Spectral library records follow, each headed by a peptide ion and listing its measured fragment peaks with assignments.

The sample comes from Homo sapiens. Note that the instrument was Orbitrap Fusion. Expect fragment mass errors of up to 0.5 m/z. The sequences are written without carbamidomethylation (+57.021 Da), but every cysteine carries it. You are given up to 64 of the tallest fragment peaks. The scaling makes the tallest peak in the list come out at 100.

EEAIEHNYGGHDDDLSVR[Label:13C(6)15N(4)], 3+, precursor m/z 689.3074
m=157.1 i=21
m=167.1 i=19 <y1-H2O>
m=185.1 i=52 <y1>
m=195.1 i=19
m=213.1 i=22
m=214.2 i=36
m=215.2 i=17
m=218.2 i=50
m=231.1 i=48 <a2>
m=241.1 i=36 <b2-H2O>
m=252.1 i=27
m=259.1 i=43 <b2>
m=267.1 i=28
m=284.2 i=19 <y2>
m=312.1 i=39 <b3-H2O>
m=330.2 i=50 <b3>
m=371.2 i=20 <y3>
m=397.2 i=22
m=483.6 i=40
m=484.4 i=100 <y4>
m=499.1 i=36 <y13 3+>
m=512.4 i=22 <y9 2+>
m=541.0 i=32 <y10 2+>
m=542.1 i=21
m=599.4 i=43 <y5>
m=603.5 i=37 <y16 3+>
m=622.4 i=17 <y11 2+>
m=662.5 i=18
m=670.7 i=24
m=671.4 i=26
m=677.4 i=17
m=679.6 i=96 <y12 2+>
m=680.5 i=92
m=681.3 i=22
m=683.6 i=51 <p-H2O 3+>
m=714.4 i=43 <y6>
m=715.4 i=17 <y6 isotope>
m=739.5 i=22
m=747.7 i=62 <y13 2+>
m=748.4 i=41
m=783.1 i=17 <b14-H2O 2+>
m=803.7 i=52
m=812.5 i=54 <y14 2+>
m=813.4 i=18
m=829.4 i=90 <y7>
m=830.4 i=35 <y7 isotope>
m=869.1 i=26 <y15 2+>
m=904.6 i=41 <y16 2+>
m=1023.5 i=26 <y9>
m=1080.5 i=69 <y10>
m=1081.5 i=34 <y10 isotope>
m=1082.5 i=26
m=1134.6 i=25
m=1135.6 i=40
m=1136.5 i=17
m=1141.6 i=20
m=1142.6 i=20
m=1158.6 i=25
m=1159.6 i=37
m=1160.6 i=23
m=1243.5 i=52 <y11>
m=1244.5 i=29 <y11 isotope>
m=1357.5 i=40 <y12>
m=1358.6 i=24 <y12 isotope>
Reliability: high, 99%